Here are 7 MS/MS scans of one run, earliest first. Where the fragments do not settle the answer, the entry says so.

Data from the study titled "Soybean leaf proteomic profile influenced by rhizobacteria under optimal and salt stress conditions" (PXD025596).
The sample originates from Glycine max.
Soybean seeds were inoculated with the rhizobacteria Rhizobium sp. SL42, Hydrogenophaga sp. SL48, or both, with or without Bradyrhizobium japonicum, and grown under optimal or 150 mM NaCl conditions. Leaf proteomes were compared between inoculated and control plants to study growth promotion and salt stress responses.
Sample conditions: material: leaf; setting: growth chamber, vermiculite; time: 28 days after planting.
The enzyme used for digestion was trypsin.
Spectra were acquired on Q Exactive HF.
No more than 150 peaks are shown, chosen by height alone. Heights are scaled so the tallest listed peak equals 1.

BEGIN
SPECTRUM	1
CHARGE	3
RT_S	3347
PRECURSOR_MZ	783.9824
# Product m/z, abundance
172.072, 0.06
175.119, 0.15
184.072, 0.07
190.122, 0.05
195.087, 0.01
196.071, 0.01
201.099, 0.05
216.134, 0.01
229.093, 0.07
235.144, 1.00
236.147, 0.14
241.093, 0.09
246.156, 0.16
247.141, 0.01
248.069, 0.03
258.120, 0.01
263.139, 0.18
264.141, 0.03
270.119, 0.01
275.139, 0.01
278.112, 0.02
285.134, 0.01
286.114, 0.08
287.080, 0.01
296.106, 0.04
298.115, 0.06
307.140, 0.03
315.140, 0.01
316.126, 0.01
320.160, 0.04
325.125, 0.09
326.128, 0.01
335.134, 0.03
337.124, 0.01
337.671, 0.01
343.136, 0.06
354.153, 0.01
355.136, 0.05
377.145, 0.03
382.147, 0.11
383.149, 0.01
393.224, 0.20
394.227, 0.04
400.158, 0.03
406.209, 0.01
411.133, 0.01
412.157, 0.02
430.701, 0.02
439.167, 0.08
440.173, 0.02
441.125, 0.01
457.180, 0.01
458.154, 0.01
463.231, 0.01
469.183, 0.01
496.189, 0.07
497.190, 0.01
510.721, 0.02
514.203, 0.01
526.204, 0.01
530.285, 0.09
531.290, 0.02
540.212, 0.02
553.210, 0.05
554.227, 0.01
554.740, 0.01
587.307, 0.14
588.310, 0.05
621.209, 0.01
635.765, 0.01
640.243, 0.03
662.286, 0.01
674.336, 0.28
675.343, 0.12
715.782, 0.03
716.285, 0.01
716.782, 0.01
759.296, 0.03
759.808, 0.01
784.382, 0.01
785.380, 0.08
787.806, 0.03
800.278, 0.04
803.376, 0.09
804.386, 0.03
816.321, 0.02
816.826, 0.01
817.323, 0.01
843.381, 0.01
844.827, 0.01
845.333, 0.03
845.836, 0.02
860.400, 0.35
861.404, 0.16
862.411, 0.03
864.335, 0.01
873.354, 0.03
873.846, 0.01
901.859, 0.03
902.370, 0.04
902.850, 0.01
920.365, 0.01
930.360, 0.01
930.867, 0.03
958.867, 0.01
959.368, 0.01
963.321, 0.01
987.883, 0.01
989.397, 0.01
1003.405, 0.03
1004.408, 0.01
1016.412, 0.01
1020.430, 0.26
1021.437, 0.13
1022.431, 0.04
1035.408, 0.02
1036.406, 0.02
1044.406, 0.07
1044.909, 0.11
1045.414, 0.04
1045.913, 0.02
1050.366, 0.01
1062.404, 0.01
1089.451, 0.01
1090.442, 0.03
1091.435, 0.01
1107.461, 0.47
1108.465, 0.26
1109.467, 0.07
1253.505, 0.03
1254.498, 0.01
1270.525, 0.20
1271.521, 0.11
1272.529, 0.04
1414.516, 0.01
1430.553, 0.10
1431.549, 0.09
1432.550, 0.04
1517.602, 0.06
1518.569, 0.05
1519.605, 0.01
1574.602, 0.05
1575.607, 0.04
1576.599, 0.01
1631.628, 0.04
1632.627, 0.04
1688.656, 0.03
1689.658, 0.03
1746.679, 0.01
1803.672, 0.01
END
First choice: YVGGGGGGGGGGSC[Carbamidomethyl]YSC[Carbamidomethyl]GESGHFAR (high, 99%)
Calculated monoisotopic mass: 2348.9287 Da | Error: -1.4 ppm
Peaks accounted for: 235.144 a2+ | 1107.461 y10+ | 860.400 y8+ | 674.336 y6+ | 1108.465 y10+ isotope | 1020.430 y9+ | 1270.525 y11+ | 393.224 y3+ | 263.139 b2+ | 861.404 y8+ isotope | 246.156 y2+ | 175.119 y1+ | 236.147 a2+ isotope | 587.307 y5+ | 1021.437 y9+ isotope | 675.343 y6+ isotope | 1271.521 y11+ isotope | 1044.909 y23++ isotope | 1430.553 y12+ | 803.376 y7+ | 530.285 y4+ | 1431.549 y12+ isotope | 1044.406 y23++ | 229.093 int(GGGG) | 1109.467 y10+ 2nd isotope | 1517.602 y13+ | 172.072 int(GGG) | 588.310 y5+ isotope | 1574.602 y14+ | 1631.628 y15+ | 320.160 b3+ | 1272.529 y11+ 2nd isotope | 1632.627 y15+ isotope | 394.227 y3+ isotope | 1575.607 y14+ isotope | 1045.414 y23++ 2nd isotope | 902.370 b13-H2O+ | 1432.550 y12+ 2nd isotope | 1689.658 y16+ isotope | 862.411 y8+ 2nd isotope | 1090.442 y10-NH3+ | 715.782 y12++ | 1003.405 y9-NH3+ | 901.859 y18++ | 264.141 b2+ isotope | 1688.656 y16+ | 1253.505 y11-NH3+ | 787.806 y14++ | 804.386 y7+ isotope | 759.296 y13++ | 248.069 int(SC[Carbamidomethyl]) | 531.290 y4+ isotope | 430.701 y8++ | 510.721 y9++ | 1035.408 y23-H2O++ | 816.321 y15++ | 1045.913 y23++ 3rd isotope | 844.827 y16++ | 959.368 y20++ isotope | 843.381 y8-NH3+ | 337.671 y6++ | 716.285 y12++ isotope | 554.227 y10++ | 635.765 y11++ | 958.867 y20++ | 1089.451 y10-H2O+ | 816.826 y15++ isotope | 662.286 b9+ | 1062.404 b14-H2O+ | 195.087 int(GH) | 817.323 y15++ 2nd isotope | 1576.599 y14+ 2nd isotope | 411.133 int(SC[Carbamidomethyl]Y) | 864.335 y17-H2O++ | 930.360 y19++ | 1004.408 y9-NH3+ isotope | 716.782 y12++ 2nd isotope | 285.134 int(HF)

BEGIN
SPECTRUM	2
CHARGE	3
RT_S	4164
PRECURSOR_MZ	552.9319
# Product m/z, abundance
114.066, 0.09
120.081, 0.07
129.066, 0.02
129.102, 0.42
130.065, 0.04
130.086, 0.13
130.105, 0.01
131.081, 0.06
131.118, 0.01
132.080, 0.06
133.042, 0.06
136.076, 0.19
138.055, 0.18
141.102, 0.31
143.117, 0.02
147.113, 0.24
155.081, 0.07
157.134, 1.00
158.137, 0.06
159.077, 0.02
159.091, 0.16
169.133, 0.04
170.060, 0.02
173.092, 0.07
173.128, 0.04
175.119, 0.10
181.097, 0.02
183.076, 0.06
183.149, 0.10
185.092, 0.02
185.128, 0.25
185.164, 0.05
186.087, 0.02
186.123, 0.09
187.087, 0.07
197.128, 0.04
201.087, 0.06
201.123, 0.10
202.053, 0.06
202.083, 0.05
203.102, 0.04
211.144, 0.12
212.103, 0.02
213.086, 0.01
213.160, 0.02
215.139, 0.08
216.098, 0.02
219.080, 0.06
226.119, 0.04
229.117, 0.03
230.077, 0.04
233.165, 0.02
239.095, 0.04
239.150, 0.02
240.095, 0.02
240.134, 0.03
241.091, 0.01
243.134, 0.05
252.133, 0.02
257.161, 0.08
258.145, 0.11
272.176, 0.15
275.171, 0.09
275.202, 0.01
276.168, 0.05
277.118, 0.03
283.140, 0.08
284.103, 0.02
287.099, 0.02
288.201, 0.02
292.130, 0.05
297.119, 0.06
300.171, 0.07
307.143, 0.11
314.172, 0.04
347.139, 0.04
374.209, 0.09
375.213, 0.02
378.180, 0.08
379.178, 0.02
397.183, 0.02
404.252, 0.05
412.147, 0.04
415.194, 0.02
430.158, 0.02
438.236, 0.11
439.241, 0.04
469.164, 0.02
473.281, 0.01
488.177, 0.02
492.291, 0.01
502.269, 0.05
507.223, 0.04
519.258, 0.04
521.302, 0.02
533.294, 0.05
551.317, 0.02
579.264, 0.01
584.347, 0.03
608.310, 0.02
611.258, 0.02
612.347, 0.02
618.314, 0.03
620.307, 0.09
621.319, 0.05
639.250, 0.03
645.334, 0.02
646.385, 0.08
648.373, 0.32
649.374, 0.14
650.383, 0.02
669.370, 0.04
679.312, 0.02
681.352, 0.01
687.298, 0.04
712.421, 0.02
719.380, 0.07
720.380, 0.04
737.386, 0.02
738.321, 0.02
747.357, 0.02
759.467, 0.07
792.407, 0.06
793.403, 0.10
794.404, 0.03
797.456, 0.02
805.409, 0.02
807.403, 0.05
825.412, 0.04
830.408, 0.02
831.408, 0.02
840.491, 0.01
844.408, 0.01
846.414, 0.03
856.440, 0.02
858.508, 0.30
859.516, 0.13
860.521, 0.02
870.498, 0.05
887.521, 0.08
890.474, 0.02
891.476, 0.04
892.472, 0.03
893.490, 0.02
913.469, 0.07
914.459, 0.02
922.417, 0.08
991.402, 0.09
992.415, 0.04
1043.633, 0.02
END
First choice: LWNSDQGHVLEAC[Carbamidomethyl]K (fairly high, 90%)
Calculated monoisotopic mass: 1655.7726 Da | Error: +0.8 ppm
Peaks accounted for: 129.102 y1-H2O+ | 147.113 y1+ | 159.091 imm. W | 272.176 a2+ | 130.086 y1-NH3+ | 307.143 y2+ | 620.307 y5+ | 378.180 y3+ | 300.171 b2+ | 719.380 y6+ | 133.042 imm. C(cam) | 507.223 y4+ | 720.380 y6+ isotope | 397.183 b3-NH3+ | 679.312 y12++ | 856.440 y7+ | 415.194 y11+++ | 130.105 y1-H2O+ isotope
Further peaks fit a co-eluting peptide: AIEANDGKPLPLYQK [z=3] - 185.128 b2+ | 275.171 y2+ | 314.172 b3+ | 438.236 y3+ | 551.317 y4+ | 648.373 y5+ | 858.508 y7+

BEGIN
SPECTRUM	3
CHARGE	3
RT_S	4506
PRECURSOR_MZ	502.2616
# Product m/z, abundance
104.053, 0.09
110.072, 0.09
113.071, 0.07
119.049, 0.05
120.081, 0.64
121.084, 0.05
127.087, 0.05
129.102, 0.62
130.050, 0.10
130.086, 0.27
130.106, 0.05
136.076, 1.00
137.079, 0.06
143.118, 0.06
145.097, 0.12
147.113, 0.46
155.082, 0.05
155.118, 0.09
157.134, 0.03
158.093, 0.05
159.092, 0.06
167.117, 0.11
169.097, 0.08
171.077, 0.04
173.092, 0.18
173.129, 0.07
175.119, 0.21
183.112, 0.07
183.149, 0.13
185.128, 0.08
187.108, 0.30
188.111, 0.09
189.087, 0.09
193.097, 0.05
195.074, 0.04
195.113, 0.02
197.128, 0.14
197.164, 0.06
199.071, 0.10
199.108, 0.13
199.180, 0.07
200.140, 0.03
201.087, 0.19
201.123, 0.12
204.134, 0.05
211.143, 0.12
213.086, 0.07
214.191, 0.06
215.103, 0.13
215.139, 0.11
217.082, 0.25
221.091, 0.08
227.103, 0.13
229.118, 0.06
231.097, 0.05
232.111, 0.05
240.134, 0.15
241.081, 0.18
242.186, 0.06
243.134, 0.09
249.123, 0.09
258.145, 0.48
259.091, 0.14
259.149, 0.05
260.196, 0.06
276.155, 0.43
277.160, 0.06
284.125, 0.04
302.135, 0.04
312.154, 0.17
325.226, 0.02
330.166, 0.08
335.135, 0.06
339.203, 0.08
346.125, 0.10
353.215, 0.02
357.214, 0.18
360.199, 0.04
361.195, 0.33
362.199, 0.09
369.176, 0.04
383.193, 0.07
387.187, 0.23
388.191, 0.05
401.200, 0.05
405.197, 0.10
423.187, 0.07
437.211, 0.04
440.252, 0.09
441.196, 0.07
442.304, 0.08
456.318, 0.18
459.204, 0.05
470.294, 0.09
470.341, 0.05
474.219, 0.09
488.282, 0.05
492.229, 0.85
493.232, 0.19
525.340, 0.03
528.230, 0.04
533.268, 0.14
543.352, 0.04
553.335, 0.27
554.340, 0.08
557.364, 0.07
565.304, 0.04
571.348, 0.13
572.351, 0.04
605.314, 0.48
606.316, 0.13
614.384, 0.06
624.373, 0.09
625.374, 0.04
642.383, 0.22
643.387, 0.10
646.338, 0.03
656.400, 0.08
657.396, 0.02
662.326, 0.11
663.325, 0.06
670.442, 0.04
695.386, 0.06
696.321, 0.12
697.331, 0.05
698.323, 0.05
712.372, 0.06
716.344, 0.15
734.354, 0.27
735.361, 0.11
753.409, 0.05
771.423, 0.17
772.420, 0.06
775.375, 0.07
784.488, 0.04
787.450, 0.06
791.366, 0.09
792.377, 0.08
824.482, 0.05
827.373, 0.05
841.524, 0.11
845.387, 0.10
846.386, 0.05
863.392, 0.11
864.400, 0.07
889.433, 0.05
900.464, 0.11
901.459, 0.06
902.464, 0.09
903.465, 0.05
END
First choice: KLDLTAEELSEEK (high, 99%)
Calculated monoisotopic mass: 1503.7668 Da | Error: -2.6 ppm
Peaks accounted for: 492.229 y4+ | 129.102 y1-H2O+ | 605.314 y5+ | 258.145 y2-H2O+ | 147.113 y1+ | 276.155 y2+ | 130.086 y1-NH3+ | 734.354 y6+ | 553.335 b5-H2O+ | 387.187 y3-H2O+ | 642.383 b6+ | 493.232 y4+ isotope | 357.214 b3+ | 312.154 int(DLT-H2O) | 771.423 b7+ | 716.344 y6-H2O+ | 606.316 y5+ isotope | 571.348 b5+ | 900.464 b8+ | 735.361 y6+ isotope | 863.392 y7+ | 845.387 y7-H2O+ | 643.387 b6+ isotope | 346.125 int(SEE) | 405.197 y3+ | 624.373 b6-H2O+ | 470.294 b4+ | 474.219 y4-H2O+ | 554.340 b5-H2O+ isotope | 330.166 int(DLT) | 339.203 b3-H2O+ | 442.304 a4+ | 864.400 y7+ isotope | 614.384 a6+ | 277.160 y2+ isotope | 214.191 a2+ | 242.186 b2+ | 772.420 b7+ isotope | 401.200 int(DLTA) | 459.204 y8-NH3++ | 753.409 b7-H2O+ | 259.149 y2-H2O+ isotope | 846.386 y7-H2O+ isotope | 388.191 y3-H2O+ isotope | 130.106 y1-H2O+ isotope | 302.135 int(TAE) | 572.351 b5+ isotope | 543.352 a5+ | 284.125 int(TAE-H2O) | 625.374 b6-H2O+ isotope

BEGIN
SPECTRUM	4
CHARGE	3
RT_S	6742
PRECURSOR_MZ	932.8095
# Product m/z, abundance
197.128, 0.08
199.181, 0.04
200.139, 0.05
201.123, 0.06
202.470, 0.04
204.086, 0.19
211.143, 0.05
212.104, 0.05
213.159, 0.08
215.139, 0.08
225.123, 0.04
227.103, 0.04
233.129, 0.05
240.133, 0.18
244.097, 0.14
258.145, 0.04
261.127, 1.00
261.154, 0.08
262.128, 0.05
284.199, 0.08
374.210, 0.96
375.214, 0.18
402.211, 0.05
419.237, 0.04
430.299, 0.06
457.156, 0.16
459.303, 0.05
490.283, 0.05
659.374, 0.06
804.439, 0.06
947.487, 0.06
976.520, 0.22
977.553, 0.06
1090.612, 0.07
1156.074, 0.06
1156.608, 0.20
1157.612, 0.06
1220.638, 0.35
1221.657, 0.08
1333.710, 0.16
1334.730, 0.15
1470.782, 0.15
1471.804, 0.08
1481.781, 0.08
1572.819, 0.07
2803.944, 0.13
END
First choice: IM[Oxidation]LLPEDDPNATHIMIATGTGVAPFR (fairly high, 90%)
Calculated monoisotopic mass: 2795.3986 Da | Error: +2.9 ppm
Peaks accounted for: 261.127 b2+ | 374.210 b3+ | 1220.638 y12+ | 976.520 y10+ | 240.133 int(TGV-H2O) | 375.214 b3+ isotope | 457.156 int(PEDD) | 1333.710 y13+ | 1470.782 y14+ | 197.128 b2-CH4SO+ | 804.439 y8+ | 211.143 int(LP) | 262.128 b2+ isotope | 402.211 y3-NH3+ | 212.104 int(PN) | 490.283 y4+ | 233.129 a2+ | 419.237 y3+ | 227.103 int(PE) | 258.145 int(TGV)

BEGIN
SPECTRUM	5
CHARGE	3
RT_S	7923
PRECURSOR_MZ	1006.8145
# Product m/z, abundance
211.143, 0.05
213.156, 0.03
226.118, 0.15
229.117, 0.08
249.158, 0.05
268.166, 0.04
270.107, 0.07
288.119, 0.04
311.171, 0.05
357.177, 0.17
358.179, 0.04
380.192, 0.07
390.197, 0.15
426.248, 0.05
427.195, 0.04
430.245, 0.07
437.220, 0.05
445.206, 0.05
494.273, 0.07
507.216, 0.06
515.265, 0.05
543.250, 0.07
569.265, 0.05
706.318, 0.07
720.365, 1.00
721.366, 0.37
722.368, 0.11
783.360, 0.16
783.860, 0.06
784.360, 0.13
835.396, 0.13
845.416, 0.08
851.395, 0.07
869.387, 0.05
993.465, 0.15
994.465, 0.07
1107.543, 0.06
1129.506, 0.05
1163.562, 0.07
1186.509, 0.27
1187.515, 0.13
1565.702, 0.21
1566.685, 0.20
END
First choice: DIQWPLGWPVGGFPGPQGPYYC[Carbamidomethyl]GVGADK (fairly high, 90%)
Calculated monoisotopic mass: 3017.4170 Da | Error: +1.5 ppm
Peaks accounted for: 1186.509 y11+ | 1565.702 y15+ | 357.177 b3+ | 783.360 y15++ | 390.197 y4+ | 1187.515 y11+ isotope | 229.117 b2+ | 543.250 b4+ | 706.318 y7+ | 380.192 int(PGPQ) | 783.860 y15++ isotope | 1129.506 y10+ | 869.387 y8+ | 311.171 int(PVGG) | 358.179 b3+ isotope | 268.166 int(PLG)

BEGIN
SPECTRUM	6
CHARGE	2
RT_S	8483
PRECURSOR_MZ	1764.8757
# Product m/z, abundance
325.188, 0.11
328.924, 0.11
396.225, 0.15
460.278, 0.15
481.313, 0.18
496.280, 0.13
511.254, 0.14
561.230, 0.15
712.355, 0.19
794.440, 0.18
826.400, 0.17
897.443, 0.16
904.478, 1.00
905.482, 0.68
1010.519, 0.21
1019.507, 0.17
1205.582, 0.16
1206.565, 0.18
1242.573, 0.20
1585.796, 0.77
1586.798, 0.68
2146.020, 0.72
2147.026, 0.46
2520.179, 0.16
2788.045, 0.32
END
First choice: IAGGPLGEVTDPIYPGGSFDPLGLADDPEAFAELK (fairly high, 90%)
Calculated monoisotopic mass: 3527.7348 Da | Error: +0.6 ppm
Peaks accounted for: 904.478 y8+ | 1585.796 y15+ | 2146.020 y21+ | 905.482 y8+ isotope | 1586.798 y15+ isotope | 2147.026 y21+ isotope | 1010.519 b11+ | 794.440 b9+ | 1019.507 y9+ | 1205.582 y11+ | 460.278 y4+ | 396.225 b5+ | 561.230 int(PGGSFD) | 496.280 int(PLGEV) | 325.188 int(GGPL)

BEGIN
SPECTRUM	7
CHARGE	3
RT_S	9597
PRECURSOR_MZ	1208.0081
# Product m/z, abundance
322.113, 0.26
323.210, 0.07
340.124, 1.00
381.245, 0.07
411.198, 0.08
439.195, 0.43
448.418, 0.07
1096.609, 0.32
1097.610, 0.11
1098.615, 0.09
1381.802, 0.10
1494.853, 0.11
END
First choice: DSHVPVLAPLPIGFAVFMVHLATIPITGTGINPAR (low, 60%)
Peaks accounted for: 340.124 b3+ | 439.195 b4+ | 1096.609 y11+ | 322.113 b3-H2O+ | 1097.610 y11+ isotope | 1494.853 y15+ | 1381.802 y14+ | 1098.615 y11+ 2nd isotope | 411.198 a4+